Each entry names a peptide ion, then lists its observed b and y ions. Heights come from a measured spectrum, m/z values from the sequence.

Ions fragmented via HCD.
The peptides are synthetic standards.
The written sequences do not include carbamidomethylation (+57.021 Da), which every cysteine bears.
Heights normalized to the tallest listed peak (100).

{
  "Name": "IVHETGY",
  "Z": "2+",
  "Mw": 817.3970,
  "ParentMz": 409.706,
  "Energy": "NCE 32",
  "x": [182.081, 213.160, 239.103, 340.150, 350.219, 469.193, 479.261, 580.309, 606.252, 637.330, 705.320],
  "rel_int": [100, 1, 26, 2, 44, 1, 15, 5, 7, 17, 6],
  "annotation": ["y_1", "b_2", "y_2", "y_3", "b_3", "y_4", "b_4", "b_5", "y_5", "b_6", "y_6"]
}

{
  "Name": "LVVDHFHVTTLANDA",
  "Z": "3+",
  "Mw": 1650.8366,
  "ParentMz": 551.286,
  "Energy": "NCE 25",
  "x": [205.082, 213.160, 312.228, 319.125, 390.162, 424.724, 427.255, 474.259, 524.782, 564.314, 575.306, 631.848, 667.367, 720.349, 724.388, 769.884, 781.902, 848.441, 947.510, 1048.557, 1149.605],
  "rel_int": [62, 30, 3, 10, 3, 6, 3, 9, 17, 3, 91, 88, 100, 6, 61, 2, 72, 7, 11, 4, 3],
  "annotation": ["y_2", "b_2", "b_3", "y_3", "y_4", "b_7++", "b_4", "b_8++", "b_9++", "b_5", "b_10++", "b_11++", "b_12++", "y_13++", "b_13++", "y_14++", "b_14++", "b_7", "b_8", "b_9", "b_10"]
}

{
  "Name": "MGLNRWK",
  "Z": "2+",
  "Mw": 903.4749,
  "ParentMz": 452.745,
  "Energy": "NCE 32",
  "x": [147.113, 189.069, 302.153, 333.192, 358.714, 387.224, 489.293, 572.297, 603.336, 716.420, 758.377, 773.442],
  "rel_int": [6, 15, 2, 4, 10, 30, 5, 8, 34, 19, 3, 100],
  "annotation": ["y_1", "b_2", "b_3", "y_2", "y_5++", "y_6++", "y_3", "b_5", "y_4", "y_5", "b_6", "y_6"]
}

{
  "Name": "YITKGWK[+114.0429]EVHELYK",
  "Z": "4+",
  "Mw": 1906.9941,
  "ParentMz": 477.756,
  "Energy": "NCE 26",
  "x": [147.113, 277.155, 310.176, 345.184, 394.719, 423.260, 459.240, 468.242, 510.940, 544.623, 552.303, 580.309, 582.318, 673.349, 689.362, 701.859, 743.378, 765.907, 788.430, 799.920, 816.431, 917.473],
  "rel_int": [3, 6, 2, 2, 4, 1, 2, 1, 7, 100, 3, 4, 36, 2, 3, 23, 4, 4, 1, 2, 4, 1],
  "annotation": ["y_1", "b_2", "y_2", "y_5++", "y_6++", "y_3", "y_7++", "y_10+++", "y_11+++", "y_12+++", "y_4", "y_8++", "y_13+++", "y_9++", "y_5", "y_10++", "b_11++", "y_11++", "y_6", "b_12++", "y_12++", "y_7"]
}

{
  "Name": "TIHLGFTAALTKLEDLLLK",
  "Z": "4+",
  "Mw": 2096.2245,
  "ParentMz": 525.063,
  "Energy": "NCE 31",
  "x": [147.113, 187.144, 215.139, 260.197, 261.655, 335.190, 352.198, 373.281, 385.713, 395.920, 419.599, 421.232, 422.263, 456.751, 465.282, 486.310, 486.365, 522.303, 536.834, 593.376, 601.392, 628.372, 628.895, 664.413, 669.372, 714.937, 730.435, 770.420, 806.441, 816.982, 841.457, 843.519, 912.494, 971.614, 998.596, 1072.661, 1185.745],
  "rel_int": [46, 65, 17, 45, 2, 5, 48, 14, 15, 5, 1, 8, 2, 2, 18, 29, 18, 28, 76, 64, 10, 3, 100, 56, 29, 10, 21, 16, 1, 2, 9, 40, 5, 13, 2, 13, 1],
  "annotation": ["y_1", "y_3++", "b_2", "y_2", "b_5++", "b_6++", "b_3", "y_3", "b_7++", "y_10+++", "y_11+++", "b_8++", "y_7++", "b_9++", "b_4", "y_8++", "y_4", "b_5", "y_9++", "y_10++", "y_5", "y_17+++", "y_11++", "y_12++", "b_6", "y_13++", "y_6", "b_7", "b_15++", "y_15++", "b_8", "y_7", "b_9", "y_8", "y_18++", "y_9", "y_10"]
}

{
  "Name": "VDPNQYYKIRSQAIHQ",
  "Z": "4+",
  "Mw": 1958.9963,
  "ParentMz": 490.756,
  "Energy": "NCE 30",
  "x": [147.076, 215.103, 284.135, 397.219, 420.228, 468.257, 476.770, 512.276, 540.817, 550.290, 582.641, 620.983, 622.349, 683.347, 703.881, 767.910, 824.931],
  "rel_int": [21, 27, 14, 1, 2, 2, 4, 2, 7, 13, 100, 17, 10, 2, 14, 11, 15],
  "annotation": ["y_1", "b_2", "y_2", "y_3", "y_7++", "y_4", "y_8++", "y_12+++", "y_9++", "y_13+++", "y_14+++", "y_15+++", "y_10++", "y_6", "y_11++", "y_12++", "y_13++"]
}

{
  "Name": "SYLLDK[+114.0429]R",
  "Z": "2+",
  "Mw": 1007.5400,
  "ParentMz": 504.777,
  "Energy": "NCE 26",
  "x": [175.119, 251.103, 323.188, 364.187, 379.730, 417.257, 461.261, 477.271, 532.284, 592.298, 645.368, 758.452, 921.515],
  "rel_int": [4, 66, 1, 27, 24, 27, 5, 2, 45, 2, 87, 100, 1],
  "annotation": ["y_1", "b_2", "y_4++", "b_3", "y_5++", "y_2", "y_6++", "b_4", "y_3", "b_5", "y_4", "y_5", "y_6"]
}

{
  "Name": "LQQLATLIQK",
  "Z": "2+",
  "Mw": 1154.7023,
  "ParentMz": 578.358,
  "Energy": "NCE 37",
  "x": [147.113, 242.150, 275.171, 370.208, 388.255, 483.293, 501.340, 602.387, 673.424, 768.461, 786.508, 914.567],
  "rel_int": [13, 100, 35, 25, 33, 4, 20, 28, 41, 2, 24, 19],
  "annotation": ["y_1", "b_2", "y_2", "b_3", "y_3", "b_4", "y_4", "y_5", "y_6", "b_7", "y_7", "y_8"]
}

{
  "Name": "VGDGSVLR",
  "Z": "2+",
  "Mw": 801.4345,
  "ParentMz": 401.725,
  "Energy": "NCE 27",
  "x": [157.097, 175.119, 272.124, 288.203, 387.271, 474.303, 531.325, 628.330, 646.352, 703.373],
  "rel_int": [14, 4, 4, 3, 4, 5, 30, 1, 39, 100],
  "annotation": ["b_2", "y_1", "b_3", "y_2", "y_3", "y_4", "y_5", "b_7", "y_6", "y_7"]
}

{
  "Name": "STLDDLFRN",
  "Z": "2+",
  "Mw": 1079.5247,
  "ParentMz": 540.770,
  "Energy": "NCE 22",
  "x": [133.061, 189.087, 289.162, 417.198, 436.230, 446.730, 474.743, 497.254, 549.314, 664.341, 779.368, 892.452, 948.479],
  "rel_int": [22, 58, 18, 12, 32, 37, 13, 12, 17, 32, 100, 95, 14],
  "annotation": ["y_1", "b_2", "y_2", "b_4", "y_3", "y_7++", "b_8++", "y_8++", "y_4", "y_5", "y_6", "y_7", "b_8"]
}

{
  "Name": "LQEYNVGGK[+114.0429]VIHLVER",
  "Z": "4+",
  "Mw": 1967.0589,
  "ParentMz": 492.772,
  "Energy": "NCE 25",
  "x": [175.119, 242.150, 304.162, 327.190, 369.893, 371.193, 383.732, 388.900, 403.230, 407.907, 433.266, 440.930, 478.944, 484.925, 516.314, 533.298, 534.256, 554.335, 576.313, 582.846, 611.357, 618.999, 648.299, 653.373, 660.891, 717.912, 766.457, 799.444, 865.525],
  "rel_int": [1, 11, 1, 2, 2, 4, 1, 3, 3, 7, 2, 3, 2, 1, 5, 3, 4, 5, 6, 19, 100, 5, 17, 5, 13, 9, 3, 3, 2],
  "annotation": ["y_1", "b_2", "y_2", "y_5++", "y_8+++", "b_3", "y_6++", "y_9+++", "y_3", "y_10+++", "y_7++", "y_11+++", "y_12+++", "b_12+++", "y_4", "y_13+++", "b_4", "y_8++", "y_14+++", "y_9++", "y_10++", "y_15+++", "b_5", "y_5", "y_11++", "y_12++", "y_6", "y_13++", "y_7"]
}

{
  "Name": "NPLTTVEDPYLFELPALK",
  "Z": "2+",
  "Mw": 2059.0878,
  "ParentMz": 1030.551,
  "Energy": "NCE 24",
  "x": [147.113, 212.103, 260.197, 325.187, 331.234, 426.235, 428.287, 527.282, 541.371, 626.351, 670.413, 755.393, 817.482, 870.420, 925.003, 930.566, 973.530, 1093.629, 1130.536, 1190.682, 1243.620, 1305.709, 1390.689, 1434.751, 1519.731, 1533.820, 1632.816, 1634.868, 1735.915, 1848.999],
  "rel_int": [4, 29, 7, 66, 2, 48, 95, 12, 23, 31, 14, 26, 23, 42, 6, 7, 22, 3, 6, 80, 6, 52, 3, 100, 5, 32, 12, 54, 41, 3],
  "annotation": ["y_1", "b_2", "y_2", "b_3", "y_3", "b_4", "y_4", "b_5", "y_5", "b_6", "y_6", "b_7", "y_7", "b_8", "y_16++", "y_8", "y_17++", "y_9", "b_10", "y_10", "b_11", "y_11", "b_12", "y_12", "b_13", "y_13", "b_14", "y_14", "y_15", "y_16"]
}

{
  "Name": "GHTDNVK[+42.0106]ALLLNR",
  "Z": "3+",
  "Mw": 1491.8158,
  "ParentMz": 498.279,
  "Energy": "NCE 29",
  "x": [175.119, 195.088, 258.169, 289.162, 296.135, 314.711, 397.693, 402.246, 411.162, 433.212, 435.282, 489.754, 515.330, 525.205, 624.274, 628.414, 699.451, 794.379, 865.416, 869.557, 978.500],
  "rel_int": [6, 6, 1, 12, 3, 2, 18, 47, 1, 13, 7, 1, 65, 21, 45, 58, 100, 15, 30, 20, 9],
  "annotation": ["y_1", "b_2", "y_4++", "y_2", "b_3", "y_5++", "b_7++", "y_3", "b_4", "b_8++", "y_7++", "b_9++", "y_4", "b_5", "b_6", "y_5", "y_6", "b_7", "b_8", "y_7", "b_9"]
}

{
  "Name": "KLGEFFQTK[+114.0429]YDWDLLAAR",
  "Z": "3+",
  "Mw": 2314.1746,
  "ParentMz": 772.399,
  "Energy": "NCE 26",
  "x": [175.119, 242.186, 246.156, 317.193, 428.250, 430.277, 476.250, 543.361, 561.783, 575.319, 597.319, 658.388, 678.851, 682.852, 722.387, 733.375, 736.364, 797.405, 829.404, 844.468, 850.446, 870.939, 886.918, 943.460, 944.473, 951.493, 959.495, 1000.002, 1008.994, 1035.520, 1037.505, 1094.047, 1122.558, 1193.631, 1364.696, 1465.743, 1471.722],
  "rel_int": [12, 8, 11, 30, 12, 33, 3, 37, 4, 16, 32, 66, 26, 24, 28, 28, 51, 7, 17, 80, 35, 8, 19, 13, 8, 29, 100, 10, 3, 5, 29, 16, 88, 9, 6, 4, 3],
  "annotation": ["y_1", "b_2", "y_2", "y_3", "b_4", "y_4", "b_8++", "y_5", "y_9++", "b_5", "b_9++", "y_6", "b_10++", "y_10++", "b_6", "y_11++", "b_11++", "y_12++", "b_12++", "y_7", "b_7", "y_13++", "b_13++", "b_14++", "y_14++", "b_8", "y_8", "b_15++", "y_15++", "b_16++", "y_16++", "y_17++", "y_9", "b_9", "y_10", "y_11", "b_11"]
}